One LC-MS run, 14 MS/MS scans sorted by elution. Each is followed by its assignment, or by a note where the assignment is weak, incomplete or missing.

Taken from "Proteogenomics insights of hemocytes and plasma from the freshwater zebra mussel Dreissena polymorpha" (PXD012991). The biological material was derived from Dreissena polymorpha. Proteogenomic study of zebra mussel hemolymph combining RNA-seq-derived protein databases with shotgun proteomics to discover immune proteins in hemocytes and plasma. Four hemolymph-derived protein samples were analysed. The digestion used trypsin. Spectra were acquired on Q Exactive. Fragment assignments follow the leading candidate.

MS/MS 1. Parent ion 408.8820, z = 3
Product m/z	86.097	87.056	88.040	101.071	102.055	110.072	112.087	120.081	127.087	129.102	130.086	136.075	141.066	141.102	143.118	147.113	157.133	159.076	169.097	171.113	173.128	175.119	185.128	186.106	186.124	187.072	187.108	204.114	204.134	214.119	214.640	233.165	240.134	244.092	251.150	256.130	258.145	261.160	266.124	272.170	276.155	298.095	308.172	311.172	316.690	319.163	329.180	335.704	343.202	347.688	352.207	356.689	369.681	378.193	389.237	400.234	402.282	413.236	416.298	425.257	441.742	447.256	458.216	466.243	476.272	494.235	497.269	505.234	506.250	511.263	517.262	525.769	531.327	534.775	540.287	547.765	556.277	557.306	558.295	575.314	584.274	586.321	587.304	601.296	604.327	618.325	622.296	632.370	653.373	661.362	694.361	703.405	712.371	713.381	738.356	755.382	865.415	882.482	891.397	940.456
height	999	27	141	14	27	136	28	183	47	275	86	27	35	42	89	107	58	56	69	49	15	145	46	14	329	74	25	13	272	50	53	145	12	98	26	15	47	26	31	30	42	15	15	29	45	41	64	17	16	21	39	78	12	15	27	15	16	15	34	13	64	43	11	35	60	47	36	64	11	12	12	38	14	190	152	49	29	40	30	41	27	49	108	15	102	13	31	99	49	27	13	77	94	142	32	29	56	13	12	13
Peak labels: 147.113 is y1 +K, 204.134 is y2 +G, 319.163 is y3 +D, 447.256 is y4 +K, 575.314 is y5 +Q, 712.371 is y6 +H, 356.689 is y6^2, 413.236 is y7^2 +I, 882.482 is y8 +G, 441.742 is y8^2, 534.775 is y10^2 +GE, 214.119 is b2 +[Carbamyl]-IG, 511.263 is b9^2, 130.086 is y1-17, 187.108 is y2-17, 557.306 is y5-18, 558.295 is y5-17, 694.361 is y6-18, 347.688 is y6-18^2, 525.769 is y10-18^2, 129.102 is a1, 186.124 is a2, 143.118 is int GI-28, 159.076 is int GE-28, 171.113 is int GI, 187.072 is int GE, 244.092 is int GEG, 251.150 is int IH, 266.124 is int HQ, 308.172 is int GIH, 86.097 is L/I immonium, 88.040 is D immonium, 101.071 is Q immonium, 102.055 is E immonium, 110.072 is H immonium
First choice: [Carbamyl]-IGEGIHQKDGK (prob. 85%); alternatively something unlisted (prob. 15%)
Modified residues: carbamylation on the N-terminus
Share of listed intensity explained: 56%
Bond coverage: 10 of 10
Observed mass: 1223.624 Da

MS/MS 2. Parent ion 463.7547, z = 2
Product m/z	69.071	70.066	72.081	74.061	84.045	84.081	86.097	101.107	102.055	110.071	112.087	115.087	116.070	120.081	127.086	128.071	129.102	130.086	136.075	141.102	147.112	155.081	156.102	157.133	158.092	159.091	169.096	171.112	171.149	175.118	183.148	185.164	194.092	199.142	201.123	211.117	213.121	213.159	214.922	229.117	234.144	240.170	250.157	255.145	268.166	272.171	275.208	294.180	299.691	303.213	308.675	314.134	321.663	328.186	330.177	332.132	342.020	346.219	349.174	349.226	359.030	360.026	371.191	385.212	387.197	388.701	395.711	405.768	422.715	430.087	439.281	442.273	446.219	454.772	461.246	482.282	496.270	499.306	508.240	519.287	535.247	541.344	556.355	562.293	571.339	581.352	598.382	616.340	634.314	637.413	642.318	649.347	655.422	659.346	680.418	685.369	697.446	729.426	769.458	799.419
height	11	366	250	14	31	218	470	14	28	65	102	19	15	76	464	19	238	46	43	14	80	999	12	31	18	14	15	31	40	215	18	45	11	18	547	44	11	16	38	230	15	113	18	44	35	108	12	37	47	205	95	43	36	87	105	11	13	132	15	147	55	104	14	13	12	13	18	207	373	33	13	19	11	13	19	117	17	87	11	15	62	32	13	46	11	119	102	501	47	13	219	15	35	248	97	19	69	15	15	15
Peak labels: 175.118 is y1 +R, 346.219 is y2 +K[Carbamyl], 461.246 is y3 +D, 562.293 is y4 +T, 659.346 is y5 +P, 330.177 is y5^2, 155.081 is b2 +GP, 268.166 is b3 +I, 158.092 is y1-17, 642.318 is y5-17, 321.663 is y5-17^2, 250.157 is b3-18, 127.086 is a2, 240.170 is a3, 314.134 is int PTD, 70.066 is P immonium, 74.061 is T immonium, 86.097 is L/I immonium, 112.087 is R-17 immonium
First choice: GPIPTDK[Carbamyl]R (prob. 90%)
Modified residues: carbamylation on K7
Share of listed intensity explained: 40%
Bond coverage: 6 of 7
Observed mass: 925.495 Da

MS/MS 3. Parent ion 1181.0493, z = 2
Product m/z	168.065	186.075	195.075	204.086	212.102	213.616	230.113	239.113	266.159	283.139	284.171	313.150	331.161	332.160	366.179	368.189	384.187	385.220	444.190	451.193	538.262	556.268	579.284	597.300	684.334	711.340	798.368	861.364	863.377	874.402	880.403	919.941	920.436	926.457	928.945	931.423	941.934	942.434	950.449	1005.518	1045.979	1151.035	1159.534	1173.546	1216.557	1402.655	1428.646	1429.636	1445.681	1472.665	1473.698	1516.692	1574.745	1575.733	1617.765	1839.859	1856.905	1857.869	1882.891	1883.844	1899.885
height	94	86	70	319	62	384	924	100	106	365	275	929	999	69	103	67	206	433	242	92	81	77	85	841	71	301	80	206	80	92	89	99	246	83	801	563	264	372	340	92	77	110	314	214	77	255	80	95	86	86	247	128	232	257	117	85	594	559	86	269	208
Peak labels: 284.171 is y2 +HK, 385.220 is y3 +T, 597.300 is y5 +PD, 711.340 is y6 +N, 874.402 is y7 +Y, 931.423 is y8 +G, 1216.557 is y10 +NK[Carbamyl], 1445.681 is y12 +TQ, 1516.692 is y13 +A, 1617.765 is y14 +T, 1899.885 is y17 +PGQ, 950.449 is y17^2, 230.113 is b2 +TQ, 331.161 is b3 +T, 266.159 is y2-18, 368.189 is y3-17, 579.284 is y5-18, 1428.646 is y12-17, 1882.891 is y17-17, 941.934 is y17-17^2, 212.102 is b2-18, 313.150 is b3-18, 444.190 is b4-18, 239.113 is int TH, 283.139 is int PGQ, 384.187 is int PGQT, 451.193 is int PDTH, 556.268 is int PGQTAT, 942.434 is y17-17^2+i
First choice: TQTMPGQTATQNK[Carbamyl]GYNPDTHK (prob. 65%); alternatively something unlisted (prob. 35%)
Observed mass: 2360.084 Da

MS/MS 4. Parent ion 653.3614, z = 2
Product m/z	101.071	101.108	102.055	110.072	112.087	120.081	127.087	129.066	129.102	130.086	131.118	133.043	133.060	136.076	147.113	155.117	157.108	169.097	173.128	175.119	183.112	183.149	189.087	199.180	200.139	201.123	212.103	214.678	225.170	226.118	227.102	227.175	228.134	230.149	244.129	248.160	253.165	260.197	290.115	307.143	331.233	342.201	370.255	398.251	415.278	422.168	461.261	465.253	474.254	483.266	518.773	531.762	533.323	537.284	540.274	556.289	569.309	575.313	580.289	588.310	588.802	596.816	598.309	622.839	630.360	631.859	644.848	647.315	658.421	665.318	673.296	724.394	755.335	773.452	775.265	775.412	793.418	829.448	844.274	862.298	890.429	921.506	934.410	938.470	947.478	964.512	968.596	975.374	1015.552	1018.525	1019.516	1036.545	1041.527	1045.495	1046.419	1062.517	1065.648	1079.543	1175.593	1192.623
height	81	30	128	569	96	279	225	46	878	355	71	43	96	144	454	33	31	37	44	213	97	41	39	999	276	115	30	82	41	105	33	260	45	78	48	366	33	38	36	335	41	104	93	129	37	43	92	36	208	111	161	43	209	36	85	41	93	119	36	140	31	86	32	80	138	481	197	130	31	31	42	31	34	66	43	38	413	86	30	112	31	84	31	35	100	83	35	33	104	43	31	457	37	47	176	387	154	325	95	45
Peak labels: 147.113 is y1 +K, 248.160 is y2 +T, 474.254 is y4 +PE, 630.360 is y5 +R, 793.418 is y6 +Y, 964.512 is y7 +K[Carbamyl], 1079.543 is y8 +D, 540.274 is y8^2, 1192.623 is y9 +L, 596.816 is y9^2, 227.175 is b2 +LL, 342.201 is b3 +D, 129.102 is y1-18, 130.086 is y1-17, 230.149 is y2-18, 775.412 is y6-18, 947.478 is y7-17, 1062.517 is y8-17, 531.762 is y8-17^2, 1175.593 is y9-17, 588.310 is y9-17^2, 1041.527 is b8-17, 199.180 is a2, 644.848 is precursor-17^2, 101.108 is K immonium, 102.055 is E immonium, 112.087 is R-17 immonium, 136.076 is Y immonium
First choice: LLDK[Carbamyl]YRPETK (prob. 75%); alternatively something unlisted (prob. 25%)
Observed mass: 1304.708 Da

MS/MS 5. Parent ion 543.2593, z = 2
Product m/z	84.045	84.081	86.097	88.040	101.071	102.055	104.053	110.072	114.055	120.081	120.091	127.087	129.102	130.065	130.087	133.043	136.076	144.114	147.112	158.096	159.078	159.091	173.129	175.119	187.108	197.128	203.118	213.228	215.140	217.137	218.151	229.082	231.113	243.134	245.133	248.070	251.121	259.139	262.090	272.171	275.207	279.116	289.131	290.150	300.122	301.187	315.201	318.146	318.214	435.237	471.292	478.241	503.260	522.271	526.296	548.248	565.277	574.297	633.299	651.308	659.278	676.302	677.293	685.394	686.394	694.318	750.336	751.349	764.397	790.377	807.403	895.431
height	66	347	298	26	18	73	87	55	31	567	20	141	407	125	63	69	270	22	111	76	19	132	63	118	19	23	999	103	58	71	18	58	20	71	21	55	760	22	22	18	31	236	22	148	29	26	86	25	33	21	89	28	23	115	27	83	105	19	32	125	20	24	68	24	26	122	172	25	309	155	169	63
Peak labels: 147.112 is y1 +K, 318.214 is y2 +K[Carbamyl], 478.241 is y3 +C[Carbamidomethyl], 565.277 is y4 +S, 694.318 is y5 +E, 807.403 is y6 +L, 279.116 is b2 +FM, 129.102 is y1-18, 130.087 is y1-17, 301.187 is y2-17, 548.248 is y4-17, 676.302 is y5-18, 677.293 is y5-17, 790.377 is y6-17, 251.121 is a2, 84.045 is E-18 immonium, 84.081 is K-17 immonium, 86.097 is L/I immonium, 102.055 is E immonium, 104.053 is M immonium, 120.081 is F immonium, 133.043 is C(cam) immonium
First choice: FMLESC[Carbamidomethyl]K[Carbamyl]K (prob. 90%)
Modified residues: carbamidomethylation on C6 and carbamylation on K7
Share of listed intensity explained: 49%
Bond coverage: 6 of 7
Observed mass: 1084.504 Da

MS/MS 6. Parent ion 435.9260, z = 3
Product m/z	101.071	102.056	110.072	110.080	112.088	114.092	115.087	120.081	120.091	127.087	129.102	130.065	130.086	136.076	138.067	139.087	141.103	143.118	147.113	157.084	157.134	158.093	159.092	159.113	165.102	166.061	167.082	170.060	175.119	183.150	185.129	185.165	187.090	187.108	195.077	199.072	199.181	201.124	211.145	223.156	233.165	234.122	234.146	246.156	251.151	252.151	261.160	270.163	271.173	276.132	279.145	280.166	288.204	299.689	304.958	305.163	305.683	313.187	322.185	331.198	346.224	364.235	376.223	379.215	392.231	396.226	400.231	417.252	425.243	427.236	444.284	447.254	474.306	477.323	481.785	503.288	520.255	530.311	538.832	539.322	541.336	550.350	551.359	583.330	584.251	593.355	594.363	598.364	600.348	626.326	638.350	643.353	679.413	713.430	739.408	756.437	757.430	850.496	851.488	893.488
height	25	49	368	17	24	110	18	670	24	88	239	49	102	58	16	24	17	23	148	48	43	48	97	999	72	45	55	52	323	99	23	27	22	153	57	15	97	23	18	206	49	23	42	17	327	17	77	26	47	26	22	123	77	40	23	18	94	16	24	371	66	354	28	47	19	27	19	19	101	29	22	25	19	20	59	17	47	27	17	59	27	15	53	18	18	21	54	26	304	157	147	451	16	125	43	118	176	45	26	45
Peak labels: 175.119 is y1 +R, 246.156 is y2 +A, 417.252 is y3 +K[Carbamyl], 643.353 is y5 +PE, 322.185 is y5^2, 756.437 is y6 +L, 893.488 is y7 +H, 447.254 is y7^2, 187.108 is b2 +SV, 158.093 is y1-17, 400.231 is y3-17, 626.326 is y5-17, 739.408 is y6-17, 159.113 is a2, 364.235 is int LIH, 102.056 is E immonium, 110.072 is H immonium, 112.088 is R-17 immonium
First choice: SVLIHLPEK[Carbamyl]AR (prob. 90%)
Modified residues: carbamylation on K9
Share of listed intensity explained: 36%
Bond coverage: 7 of 10
Observed mass: 1304.756 Da

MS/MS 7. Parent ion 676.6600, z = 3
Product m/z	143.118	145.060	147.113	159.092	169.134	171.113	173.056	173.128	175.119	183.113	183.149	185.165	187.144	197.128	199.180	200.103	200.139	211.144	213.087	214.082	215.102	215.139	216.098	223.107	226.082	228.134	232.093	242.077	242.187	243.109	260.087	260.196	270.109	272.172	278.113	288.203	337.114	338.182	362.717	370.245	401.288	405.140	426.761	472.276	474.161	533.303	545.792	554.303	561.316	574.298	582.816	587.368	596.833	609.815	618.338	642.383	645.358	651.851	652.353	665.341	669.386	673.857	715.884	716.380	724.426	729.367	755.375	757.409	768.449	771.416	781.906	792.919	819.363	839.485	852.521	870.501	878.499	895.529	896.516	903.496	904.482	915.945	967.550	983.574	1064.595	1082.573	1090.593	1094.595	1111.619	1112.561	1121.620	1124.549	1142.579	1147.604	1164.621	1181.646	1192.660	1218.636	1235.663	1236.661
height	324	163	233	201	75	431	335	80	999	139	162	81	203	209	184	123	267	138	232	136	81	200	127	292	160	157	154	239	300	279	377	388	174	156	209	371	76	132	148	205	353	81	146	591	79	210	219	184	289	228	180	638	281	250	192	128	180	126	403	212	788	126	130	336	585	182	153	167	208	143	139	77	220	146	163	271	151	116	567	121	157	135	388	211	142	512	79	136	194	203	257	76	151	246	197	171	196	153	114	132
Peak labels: no assignments
First choice: none found
Observed mass: 2026.958 Da

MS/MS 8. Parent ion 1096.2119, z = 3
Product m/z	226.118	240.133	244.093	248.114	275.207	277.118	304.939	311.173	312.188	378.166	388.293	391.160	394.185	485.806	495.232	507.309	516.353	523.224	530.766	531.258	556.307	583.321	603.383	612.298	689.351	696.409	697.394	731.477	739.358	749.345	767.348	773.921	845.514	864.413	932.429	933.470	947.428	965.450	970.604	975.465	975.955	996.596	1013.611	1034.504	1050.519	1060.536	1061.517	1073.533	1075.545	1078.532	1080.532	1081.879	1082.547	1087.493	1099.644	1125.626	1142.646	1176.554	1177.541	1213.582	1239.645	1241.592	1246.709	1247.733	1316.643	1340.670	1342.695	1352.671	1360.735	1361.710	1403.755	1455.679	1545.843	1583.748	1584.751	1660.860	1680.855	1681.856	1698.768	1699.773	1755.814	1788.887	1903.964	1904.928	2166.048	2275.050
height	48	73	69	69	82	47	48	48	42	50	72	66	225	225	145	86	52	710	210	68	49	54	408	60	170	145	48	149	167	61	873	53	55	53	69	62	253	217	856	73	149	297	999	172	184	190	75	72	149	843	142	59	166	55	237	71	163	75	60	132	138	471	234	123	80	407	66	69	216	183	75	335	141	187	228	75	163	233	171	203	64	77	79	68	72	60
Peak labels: 275.207 is y2 +KK, 388.293 is y3 +L, 516.353 is y4 +Q, 603.383 is y5 +S, 845.514 is y7 +AK[Carbamyl], 1013.611 is y9 +PA, 507.309 is y9^2, 1142.646 is y10 +E, 1403.755 is y12 +NF, 1050.519 is y29^3, 394.185 is b4, 523.224 is b5 +E, 767.348 is b7 +PF, 864.413 is b8 +P, 965.450 is b9 +T, 1078.532 is b10 +I, 1241.592 is b11 +Y, 1340.670 is b12 +V, 1455.679 is b13 +D, 1583.748 is b15 +GA, 1698.768 is b16 +D, 1755.814 is b17 +G, 996.596 is y9-17, 1125.626 is y10-17, 248.114 is b3-18, 749.345 is b7-18, 947.428 is b9-18, 1060.536 is b10-18, 1061.517 is b10-17, 530.766 is b10-18^2, 531.258 is b10-17^2, 612.298 is b11-18^2, 1177.541 is b22-17^2, 495.232 is a5, 240.133 is int PAA, 244.093 is int DGA, 277.118 is int FE, 378.166 is int YVD, 391.160 is int NFE, 689.351 is int PTIYVD, 1584.751 is b15+i, 1699.773 is b16+i
First choice: HAGQEPFPTIYVDGADGQNFEPAAK[Carbamyl]SQLKK (prob. 25%); alternatively something unlisted (prob. 75%)
Observed mass: 3285.614 Da

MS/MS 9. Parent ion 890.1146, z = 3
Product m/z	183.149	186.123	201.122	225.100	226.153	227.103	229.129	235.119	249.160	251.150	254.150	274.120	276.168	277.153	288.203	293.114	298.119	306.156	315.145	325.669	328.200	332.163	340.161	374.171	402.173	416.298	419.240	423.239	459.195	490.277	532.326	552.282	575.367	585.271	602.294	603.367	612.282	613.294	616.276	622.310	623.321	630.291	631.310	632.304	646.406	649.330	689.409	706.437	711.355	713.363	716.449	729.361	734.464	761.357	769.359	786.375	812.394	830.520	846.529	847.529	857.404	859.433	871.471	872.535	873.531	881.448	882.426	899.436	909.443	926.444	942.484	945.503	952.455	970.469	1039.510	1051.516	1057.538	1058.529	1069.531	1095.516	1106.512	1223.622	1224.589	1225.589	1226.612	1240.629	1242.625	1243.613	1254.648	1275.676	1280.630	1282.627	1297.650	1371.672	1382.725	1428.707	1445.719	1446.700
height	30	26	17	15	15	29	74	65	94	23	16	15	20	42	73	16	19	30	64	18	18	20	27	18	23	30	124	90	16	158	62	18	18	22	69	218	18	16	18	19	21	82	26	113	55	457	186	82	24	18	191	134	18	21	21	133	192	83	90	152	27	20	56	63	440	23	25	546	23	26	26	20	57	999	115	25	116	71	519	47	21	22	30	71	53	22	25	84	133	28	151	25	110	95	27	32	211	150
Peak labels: 276.168 is y2 +TR, 423.239 is y3 +F, 552.282 is y4 +E, 649.330 is y5 +P, 812.394 is y6 +Y, 899.436 is y7 +S, 970.469 is y8 +A, 1069.531 is y9 +V, 1240.629 is y10 +K[Carbamyl], 1297.650 is y11 +G, 713.363 is y12^2 +Q, 277.153 is b2 +IY, 630.291 is b5 +ESH, 729.361 is b6 +V, 786.375 is b7 +G, 1057.538 is b10 +IAS, 1243.613 is b11 +W, 622.310 is b11^2, 1371.672 is b12 +Q, 1428.707 is b13 +G, 631.310 is y5-18, 632.304 is y5-17, 952.455 is y8-18, 1051.516 is y9-18, 1223.622 is y10-17, 1280.630 is y11-17, 612.282 is b5-18, 711.355 is b6-18, 881.448 is b8-18, 1039.510 is b10-18, 1225.589 is b11-18, 613.294 is b11-18^2, 249.160 is a2, 602.294 is a5, 225.100 is int SH, 227.103 is int PE, 229.129 is int GK[Carbamyl], 274.120 is int SW, 293.114 is int YE, 315.145 is int WQ, 328.200 is int GK[Carbamyl]V, 374.171 is int PEF
First choice: IYESHVGIASWQGK[Carbamyl]VASYPEFTR (prob. 90%)
Modified residues: carbamylation on K14
Share of listed intensity explained: 58%
Bond coverage: 16 of 22
Observed mass: 2667.322 Da

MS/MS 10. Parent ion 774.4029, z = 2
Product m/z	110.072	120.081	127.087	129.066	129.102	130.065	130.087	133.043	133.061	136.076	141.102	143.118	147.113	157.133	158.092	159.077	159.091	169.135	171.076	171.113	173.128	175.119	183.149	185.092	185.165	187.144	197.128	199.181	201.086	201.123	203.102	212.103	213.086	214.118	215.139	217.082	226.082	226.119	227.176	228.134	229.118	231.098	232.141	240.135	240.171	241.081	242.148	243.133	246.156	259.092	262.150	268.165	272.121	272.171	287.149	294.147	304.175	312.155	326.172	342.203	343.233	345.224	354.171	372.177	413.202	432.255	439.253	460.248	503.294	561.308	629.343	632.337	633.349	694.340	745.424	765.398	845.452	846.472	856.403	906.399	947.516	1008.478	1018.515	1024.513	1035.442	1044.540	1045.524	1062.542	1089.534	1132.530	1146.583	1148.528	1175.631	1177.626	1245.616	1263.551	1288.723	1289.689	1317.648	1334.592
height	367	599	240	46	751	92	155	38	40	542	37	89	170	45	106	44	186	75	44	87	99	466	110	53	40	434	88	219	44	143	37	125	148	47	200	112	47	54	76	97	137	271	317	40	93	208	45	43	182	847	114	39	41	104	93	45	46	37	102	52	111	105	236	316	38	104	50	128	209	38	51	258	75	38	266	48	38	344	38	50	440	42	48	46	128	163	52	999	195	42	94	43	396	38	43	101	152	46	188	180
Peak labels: 175.119 is y1 +R, 262.150 is y2 +S, 432.255 is y4 +AV, 503.294 is y5 +A, 632.337 is y6 +E, 745.424 is y7 +I, 846.472 is y8 +T, 947.516 is y9 +T, 1062.542 is y10 +D, 1175.631 is y11 +I, 1288.723 is y12 +L, 259.092 is b2 +EE, 372.177 is b3 +L, 158.092 is y1-17, 1044.540 is y10-18, 1045.524 is y10-17, 241.081 is b2-18, 354.171 is b3-18, 231.098 is a2, 765.398 is precursor-17^2, 242.148 is int AAV, 342.203 is int LID
First choice: EELIDTTIEAAVSR with an M+1 precursor (prob. 99%)
Modified residues: none
Share of listed intensity explained: 40%
Bond coverage: 11 of 13
Observed mass: 1546.791 Da (M+1 peak)

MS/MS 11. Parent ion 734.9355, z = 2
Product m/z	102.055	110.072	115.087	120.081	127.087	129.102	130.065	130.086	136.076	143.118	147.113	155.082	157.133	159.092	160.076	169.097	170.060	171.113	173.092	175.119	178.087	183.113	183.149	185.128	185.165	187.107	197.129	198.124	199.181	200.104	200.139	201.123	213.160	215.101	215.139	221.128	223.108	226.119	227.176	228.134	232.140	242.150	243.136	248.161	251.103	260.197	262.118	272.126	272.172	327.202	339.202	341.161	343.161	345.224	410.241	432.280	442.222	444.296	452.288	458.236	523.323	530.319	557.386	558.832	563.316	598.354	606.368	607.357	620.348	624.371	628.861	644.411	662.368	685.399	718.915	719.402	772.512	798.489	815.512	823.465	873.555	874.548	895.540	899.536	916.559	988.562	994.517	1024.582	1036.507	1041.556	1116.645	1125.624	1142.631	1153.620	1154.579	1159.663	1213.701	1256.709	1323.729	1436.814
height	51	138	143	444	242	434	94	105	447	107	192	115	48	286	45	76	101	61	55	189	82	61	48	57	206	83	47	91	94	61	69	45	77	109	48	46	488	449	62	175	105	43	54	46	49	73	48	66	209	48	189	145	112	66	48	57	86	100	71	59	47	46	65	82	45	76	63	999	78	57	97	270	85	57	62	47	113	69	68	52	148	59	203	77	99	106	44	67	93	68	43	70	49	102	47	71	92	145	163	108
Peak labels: no assignments
First choice: none found
Observed mass: 1467.856 Da

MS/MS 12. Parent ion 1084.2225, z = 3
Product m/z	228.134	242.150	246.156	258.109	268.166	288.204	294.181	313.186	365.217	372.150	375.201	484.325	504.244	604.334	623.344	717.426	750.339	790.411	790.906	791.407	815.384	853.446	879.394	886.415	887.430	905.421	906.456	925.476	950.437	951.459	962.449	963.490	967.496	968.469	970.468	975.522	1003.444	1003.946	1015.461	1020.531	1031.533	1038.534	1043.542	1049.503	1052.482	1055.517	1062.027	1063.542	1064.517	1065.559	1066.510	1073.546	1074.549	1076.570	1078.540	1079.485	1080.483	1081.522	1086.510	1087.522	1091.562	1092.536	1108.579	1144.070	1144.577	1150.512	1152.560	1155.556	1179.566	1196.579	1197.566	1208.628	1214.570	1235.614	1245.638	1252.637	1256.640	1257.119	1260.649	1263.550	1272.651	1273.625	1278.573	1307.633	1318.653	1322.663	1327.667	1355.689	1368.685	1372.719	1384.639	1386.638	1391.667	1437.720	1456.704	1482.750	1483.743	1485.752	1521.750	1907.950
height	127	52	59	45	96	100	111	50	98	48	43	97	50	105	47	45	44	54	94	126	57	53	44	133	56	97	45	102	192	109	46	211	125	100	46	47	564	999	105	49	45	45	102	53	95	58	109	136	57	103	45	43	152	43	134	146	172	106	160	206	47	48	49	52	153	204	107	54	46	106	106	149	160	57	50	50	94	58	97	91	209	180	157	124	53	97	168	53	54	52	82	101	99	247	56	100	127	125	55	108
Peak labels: 294.181 is y2 +FK, 365.217 is y3 +A, 963.490 is y8, 1076.570 is y9 +L, 1074.549 is b10, 1372.719 is b13 +GQL, 1907.950 is b18, 1087.522 is b20^2 +HE, 1144.070 is b21^2 +L, 1256.640 is b23^2 +PQ, 887.430 is y15-17^2, 1355.689 is b13-17, 1078.540 is b20-18^2, 1144.577 is b21^2+i
First choice: IVVYRDGVGDGQLSAVYDHELPQMLEAFK with an M+1 precursor (prob. 90%)
Modified residues: none
Share of listed intensity explained: 14%
Bond coverage: 8 of 28
Observed mass: 3249.646 Da (M+1 peak)

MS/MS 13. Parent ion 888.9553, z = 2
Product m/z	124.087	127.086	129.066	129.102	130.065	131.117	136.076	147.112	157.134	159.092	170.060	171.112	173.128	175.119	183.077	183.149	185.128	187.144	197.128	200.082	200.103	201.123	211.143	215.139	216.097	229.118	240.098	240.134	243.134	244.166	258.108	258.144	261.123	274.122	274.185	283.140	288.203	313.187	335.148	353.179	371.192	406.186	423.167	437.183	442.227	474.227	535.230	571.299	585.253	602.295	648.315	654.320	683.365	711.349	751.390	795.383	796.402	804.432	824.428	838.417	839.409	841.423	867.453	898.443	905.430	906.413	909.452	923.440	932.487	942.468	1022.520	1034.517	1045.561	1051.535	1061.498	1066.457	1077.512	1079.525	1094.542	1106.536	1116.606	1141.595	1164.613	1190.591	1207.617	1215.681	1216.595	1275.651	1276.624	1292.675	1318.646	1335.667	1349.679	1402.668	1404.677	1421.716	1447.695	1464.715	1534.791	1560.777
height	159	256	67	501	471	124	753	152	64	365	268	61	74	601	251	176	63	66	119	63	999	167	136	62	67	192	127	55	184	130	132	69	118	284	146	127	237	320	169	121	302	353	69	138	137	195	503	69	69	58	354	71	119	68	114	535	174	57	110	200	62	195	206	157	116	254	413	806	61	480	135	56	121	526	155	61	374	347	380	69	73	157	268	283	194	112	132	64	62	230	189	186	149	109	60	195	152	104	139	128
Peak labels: 175.119 is y1 +R, 335.148 is y2 +C[Carbamidomethyl], 406.186 is y3 +A, 535.230 is y4 +E, 648.315 is y5 +I, 795.383 is y6 +F, 923.440 is y7 +Q, 1094.542 is y8 +K[Carbamyl], 1207.617 is y9 +L, 1335.667 is y10 +Q, 1464.715 is y11 +E, 200.103 is b2 +AQ, 313.187 is b3 +L, 442.227 is b4 +E, 683.365 is b6 +QL, 905.430 is y7-18, 906.413 is y7-17, 1077.512 is y8-17, 1190.591 is y9-17, 1318.646 is y10-17, 1447.695 is y11-17, 1560.777 is y12-17, 183.077 is b2-17, 353.179 is int QLE-18, 371.192 is int QLE
First choice: AQLEQLK[Carbamyl]QFIEAC[Carbamidomethyl]R (prob. 90%)
Modified residues: carbamylation on K7 and carbamidomethylation on C13
Share of listed intensity explained: 39%
Bond coverage: 12 of 13
Observed mass: 1775.896 Da

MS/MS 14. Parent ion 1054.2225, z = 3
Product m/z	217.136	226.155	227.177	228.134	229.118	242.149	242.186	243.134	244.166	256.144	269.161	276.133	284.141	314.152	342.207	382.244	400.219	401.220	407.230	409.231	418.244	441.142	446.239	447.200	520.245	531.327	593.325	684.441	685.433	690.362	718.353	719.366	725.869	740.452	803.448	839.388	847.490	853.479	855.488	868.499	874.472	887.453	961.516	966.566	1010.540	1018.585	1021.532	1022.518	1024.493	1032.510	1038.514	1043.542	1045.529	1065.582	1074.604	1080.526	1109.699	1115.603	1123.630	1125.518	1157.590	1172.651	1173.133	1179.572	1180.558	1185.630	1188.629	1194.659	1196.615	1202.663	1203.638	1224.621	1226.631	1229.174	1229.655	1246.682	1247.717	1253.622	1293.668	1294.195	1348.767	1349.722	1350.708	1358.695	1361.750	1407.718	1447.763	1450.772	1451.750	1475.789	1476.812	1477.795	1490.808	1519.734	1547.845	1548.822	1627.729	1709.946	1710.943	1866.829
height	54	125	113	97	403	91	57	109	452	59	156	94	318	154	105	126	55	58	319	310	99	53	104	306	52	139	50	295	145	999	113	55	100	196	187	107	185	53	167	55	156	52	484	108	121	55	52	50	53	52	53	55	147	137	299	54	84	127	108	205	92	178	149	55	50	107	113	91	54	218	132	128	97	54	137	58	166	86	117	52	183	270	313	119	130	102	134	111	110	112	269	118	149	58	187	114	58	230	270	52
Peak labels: 740.452 is y7, 868.499 is y8 +Q, 1109.699 is y10 +KL, 1361.750 is y12 +HD, 1490.808 is y13 +E, 1115.603 is y20^2, 1173.133 is y21^2 +D, 1229.655 is y22^2 +L, 1294.195 is y23^2 +E, 1358.695 is y24^2 +E, 1349.722 is y24-18^2, 314.152 is b3-18
First choice: LSMLEELDVADN[Deamidated]LLIEHDKLQPIAGLNR (prob. 60%); alternatively something unlisted (prob. 40%)
Observed mass: 3159.646 Da